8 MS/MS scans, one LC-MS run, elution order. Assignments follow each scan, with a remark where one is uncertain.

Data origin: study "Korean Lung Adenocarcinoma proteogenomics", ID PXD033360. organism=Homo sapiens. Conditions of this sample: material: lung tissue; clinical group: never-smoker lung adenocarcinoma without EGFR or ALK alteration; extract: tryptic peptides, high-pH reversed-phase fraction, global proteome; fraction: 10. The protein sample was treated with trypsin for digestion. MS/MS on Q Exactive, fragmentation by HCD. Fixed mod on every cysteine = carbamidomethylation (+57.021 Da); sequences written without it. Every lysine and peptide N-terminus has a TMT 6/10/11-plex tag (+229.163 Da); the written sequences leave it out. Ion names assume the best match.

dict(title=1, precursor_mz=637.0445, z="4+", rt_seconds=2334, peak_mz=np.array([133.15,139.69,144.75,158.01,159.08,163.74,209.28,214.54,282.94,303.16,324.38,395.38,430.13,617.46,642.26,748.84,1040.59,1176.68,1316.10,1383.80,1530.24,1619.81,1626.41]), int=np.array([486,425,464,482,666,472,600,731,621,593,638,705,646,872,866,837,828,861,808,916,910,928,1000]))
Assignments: none made
Putative peptide: no reliable match

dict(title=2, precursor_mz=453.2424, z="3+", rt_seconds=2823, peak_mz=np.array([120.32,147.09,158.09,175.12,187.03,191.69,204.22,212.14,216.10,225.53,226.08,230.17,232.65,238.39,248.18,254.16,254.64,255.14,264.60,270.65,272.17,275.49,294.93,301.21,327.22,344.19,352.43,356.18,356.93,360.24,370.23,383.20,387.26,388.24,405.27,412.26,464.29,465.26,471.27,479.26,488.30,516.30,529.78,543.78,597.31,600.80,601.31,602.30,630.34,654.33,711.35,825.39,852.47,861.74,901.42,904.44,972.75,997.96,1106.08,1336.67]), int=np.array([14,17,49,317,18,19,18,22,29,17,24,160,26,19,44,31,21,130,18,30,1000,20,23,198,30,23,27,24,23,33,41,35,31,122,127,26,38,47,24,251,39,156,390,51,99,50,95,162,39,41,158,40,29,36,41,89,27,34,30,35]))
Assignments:
  175.12 y1 +R
  272.17 y2 +P
  301.21 b1 +A
  388.24 b2 +S
  516.30 b3 +Q
  630.34 b4 +N
  479.26 b8++
  543.78 b9++ +E
  158.09 y1-NH3
  254.16 y2-H2O
  255.14 y2-NH3
  383.20 y3-H2O
  270.65 y4-NH3++
  597.31 y5-NH3
  654.33 y6-NH3
  711.35 y7-NH3
  356.18 y7-NH3++
  825.39 y8-NH3
  370.23 b2-H2O
  360.24 a2
  488.30 a3
  216.10 int(SQ)
  230.17 tag ion
Putative peptide: ASQNGGGREPR
How sure: good, 95%
Next best: none in contention

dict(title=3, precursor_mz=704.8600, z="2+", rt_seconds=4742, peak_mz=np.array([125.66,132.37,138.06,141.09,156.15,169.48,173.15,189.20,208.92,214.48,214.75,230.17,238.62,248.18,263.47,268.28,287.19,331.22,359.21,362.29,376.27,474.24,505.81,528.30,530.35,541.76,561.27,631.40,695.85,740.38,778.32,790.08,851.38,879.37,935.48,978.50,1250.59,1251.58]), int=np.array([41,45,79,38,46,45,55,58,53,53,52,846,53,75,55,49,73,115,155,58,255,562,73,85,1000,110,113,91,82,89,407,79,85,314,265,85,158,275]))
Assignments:
  376.27 y1 +K
  530.35 y3 +PG
  631.40 y4 +T
  935.48 y7 +SGC
  359.21 b1 +E
  474.24 b2 +D
  561.27 b3 +S
  778.32 b5 +GC
  879.37 b6 +T
  331.22 a1
  851.38 a6
  695.85 precursor-H2O++
  230.17 tag ion
Putative peptide: EDSGCTPGK
How sure: good, 90%
Next best: none in contention

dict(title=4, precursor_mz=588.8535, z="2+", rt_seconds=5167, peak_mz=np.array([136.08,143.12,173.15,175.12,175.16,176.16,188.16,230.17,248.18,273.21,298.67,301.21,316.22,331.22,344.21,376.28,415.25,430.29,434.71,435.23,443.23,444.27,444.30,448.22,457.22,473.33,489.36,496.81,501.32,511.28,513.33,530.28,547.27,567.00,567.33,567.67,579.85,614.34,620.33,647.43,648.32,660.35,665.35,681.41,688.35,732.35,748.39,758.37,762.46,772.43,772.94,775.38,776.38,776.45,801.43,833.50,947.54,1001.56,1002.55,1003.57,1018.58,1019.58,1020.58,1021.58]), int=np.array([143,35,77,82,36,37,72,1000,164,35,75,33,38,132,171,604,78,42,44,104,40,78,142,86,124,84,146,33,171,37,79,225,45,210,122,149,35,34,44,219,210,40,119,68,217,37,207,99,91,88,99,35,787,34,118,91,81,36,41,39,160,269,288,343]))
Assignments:
  376.28 y1 +K
  489.36 y2 +I
  647.43 y4 +GT
  762.46 y5 +D
  833.50 y6 +A
  344.21 b1 +N
  415.25 b2 +A
  530.28 b3 +D
  688.35 b5 +GT
  801.43 b6 +I
  316.22 a1
  660.35 a5
  579.85 precursor-H2O++
  230.17 tag ion
Putative peptide: NADGTIK
How sure: tentative, 55%
Next best: none in contention

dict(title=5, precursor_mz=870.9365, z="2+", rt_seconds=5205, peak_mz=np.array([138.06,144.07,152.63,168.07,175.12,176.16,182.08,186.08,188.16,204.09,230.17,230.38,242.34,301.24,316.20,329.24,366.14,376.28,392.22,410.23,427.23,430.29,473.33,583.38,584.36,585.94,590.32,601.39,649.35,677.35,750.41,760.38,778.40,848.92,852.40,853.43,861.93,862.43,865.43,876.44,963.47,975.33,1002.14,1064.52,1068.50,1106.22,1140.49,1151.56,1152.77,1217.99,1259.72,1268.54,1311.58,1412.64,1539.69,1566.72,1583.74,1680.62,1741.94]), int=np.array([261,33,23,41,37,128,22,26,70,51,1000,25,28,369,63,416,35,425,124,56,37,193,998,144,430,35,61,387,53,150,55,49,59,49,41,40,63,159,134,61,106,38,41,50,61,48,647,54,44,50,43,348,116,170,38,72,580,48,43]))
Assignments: none made
Putative peptide: not identified

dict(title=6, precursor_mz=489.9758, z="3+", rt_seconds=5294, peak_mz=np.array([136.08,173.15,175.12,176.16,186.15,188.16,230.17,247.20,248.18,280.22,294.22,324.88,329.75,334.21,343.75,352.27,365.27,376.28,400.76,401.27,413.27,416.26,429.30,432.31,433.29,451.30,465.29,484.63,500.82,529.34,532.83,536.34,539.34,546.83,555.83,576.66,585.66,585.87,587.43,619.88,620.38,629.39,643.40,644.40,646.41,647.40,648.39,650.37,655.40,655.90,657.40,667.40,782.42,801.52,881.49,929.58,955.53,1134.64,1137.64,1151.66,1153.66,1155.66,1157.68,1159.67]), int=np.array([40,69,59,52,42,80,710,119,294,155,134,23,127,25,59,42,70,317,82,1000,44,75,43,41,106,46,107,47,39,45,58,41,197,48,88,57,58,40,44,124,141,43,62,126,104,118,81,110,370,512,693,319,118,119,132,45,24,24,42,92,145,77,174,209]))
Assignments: none made
Putative peptide: unknown

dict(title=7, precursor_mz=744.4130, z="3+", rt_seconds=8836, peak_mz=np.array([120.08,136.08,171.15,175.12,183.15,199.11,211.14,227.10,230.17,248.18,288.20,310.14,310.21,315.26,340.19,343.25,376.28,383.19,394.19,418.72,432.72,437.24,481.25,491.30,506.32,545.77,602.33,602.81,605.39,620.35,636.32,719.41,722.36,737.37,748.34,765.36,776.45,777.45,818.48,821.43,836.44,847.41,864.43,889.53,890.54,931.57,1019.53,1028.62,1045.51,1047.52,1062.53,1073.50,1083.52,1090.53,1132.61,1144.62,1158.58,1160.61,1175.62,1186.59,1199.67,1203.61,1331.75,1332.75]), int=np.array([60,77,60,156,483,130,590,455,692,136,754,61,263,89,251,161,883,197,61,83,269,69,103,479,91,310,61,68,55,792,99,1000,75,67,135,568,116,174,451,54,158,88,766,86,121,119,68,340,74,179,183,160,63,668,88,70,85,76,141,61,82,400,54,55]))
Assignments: none made
Putative peptide: unidentified

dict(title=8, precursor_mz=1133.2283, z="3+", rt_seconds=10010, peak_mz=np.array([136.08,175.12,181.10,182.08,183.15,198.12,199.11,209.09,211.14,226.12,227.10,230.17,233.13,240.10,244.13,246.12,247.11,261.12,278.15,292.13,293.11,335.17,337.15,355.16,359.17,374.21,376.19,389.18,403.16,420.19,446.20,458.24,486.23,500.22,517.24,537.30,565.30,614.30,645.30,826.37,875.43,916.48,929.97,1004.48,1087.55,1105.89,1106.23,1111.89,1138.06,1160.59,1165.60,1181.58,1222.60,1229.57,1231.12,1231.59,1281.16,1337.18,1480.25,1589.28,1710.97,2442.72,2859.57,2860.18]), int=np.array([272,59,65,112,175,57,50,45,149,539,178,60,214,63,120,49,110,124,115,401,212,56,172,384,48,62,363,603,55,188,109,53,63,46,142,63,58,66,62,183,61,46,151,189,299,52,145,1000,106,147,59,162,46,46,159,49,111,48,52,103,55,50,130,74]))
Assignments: none made
Putative peptide: unidentified